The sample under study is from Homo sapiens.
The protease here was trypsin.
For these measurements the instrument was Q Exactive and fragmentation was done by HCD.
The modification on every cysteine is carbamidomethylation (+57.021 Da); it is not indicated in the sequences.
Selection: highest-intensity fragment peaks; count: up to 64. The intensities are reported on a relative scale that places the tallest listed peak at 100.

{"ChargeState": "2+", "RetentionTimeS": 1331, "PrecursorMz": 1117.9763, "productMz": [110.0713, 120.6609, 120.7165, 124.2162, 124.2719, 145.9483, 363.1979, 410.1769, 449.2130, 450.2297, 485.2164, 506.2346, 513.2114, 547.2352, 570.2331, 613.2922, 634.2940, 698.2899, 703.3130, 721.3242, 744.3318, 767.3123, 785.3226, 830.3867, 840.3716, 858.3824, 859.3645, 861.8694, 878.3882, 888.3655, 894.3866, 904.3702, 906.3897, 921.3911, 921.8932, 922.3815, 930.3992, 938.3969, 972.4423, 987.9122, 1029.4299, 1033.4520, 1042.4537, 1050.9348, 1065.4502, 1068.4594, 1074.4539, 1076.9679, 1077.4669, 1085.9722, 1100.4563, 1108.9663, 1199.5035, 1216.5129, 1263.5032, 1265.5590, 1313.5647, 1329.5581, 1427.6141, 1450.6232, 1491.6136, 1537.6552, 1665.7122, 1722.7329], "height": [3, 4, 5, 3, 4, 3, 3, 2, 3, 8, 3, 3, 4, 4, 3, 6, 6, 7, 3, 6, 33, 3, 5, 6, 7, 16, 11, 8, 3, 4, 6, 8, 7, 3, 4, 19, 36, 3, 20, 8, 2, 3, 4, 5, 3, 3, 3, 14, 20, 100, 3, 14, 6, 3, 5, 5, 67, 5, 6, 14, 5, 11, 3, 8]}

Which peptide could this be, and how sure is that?
LM[Oxidation]DHGQSHPEDIDMYSTRS
Confidence in the match: 99%

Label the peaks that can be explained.
363.1979 = y3; 450.2297 = y4; 613.2922 = y5; 744.3318 = y6; 859.3645 = y7; 972.4423 = y8; 1216.5129 = y10; 1313.5647 = y11; 1450.6232 = y12; 1537.6552 = y13; 1665.7122 = y14; 1722.7329 = y15; 861.8694 = y15^2; 930.3992 = y16^2; 987.9122 = y17^2; 513.2114 = b4; 570.2331 = b5; 698.2899 = b6; 785.3226 = b7; 922.3815 = b8; 1263.5032 = b11; 1491.6136 = b13; 1065.4502 = b18^2; 921.3911 = y16-18^2; 921.8932 = y16-17^2; 449.2130 = b4-64; 506.2346 = b5-64; 634.2940 = b6-64; 721.3242 = b7-64; 767.3123 = b7-18; 858.3824 = b8-64; 904.3702 = b8-18; 1199.5035 = b11-64; 1427.6141 = b13-64; 485.2164 = a4; 894.3866 = a8; 1085.9722 = precursor-64^2; 1108.9663 = precursor-18^2; 410.1769 = int. HGQS; 110.0713 = immonium H

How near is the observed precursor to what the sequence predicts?
The calculated m/z equals 1117.9757; accordingly, the error equals +0.5 ppm.

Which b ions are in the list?
b4, b5, b6, b7, b8, b11, b13 and b18.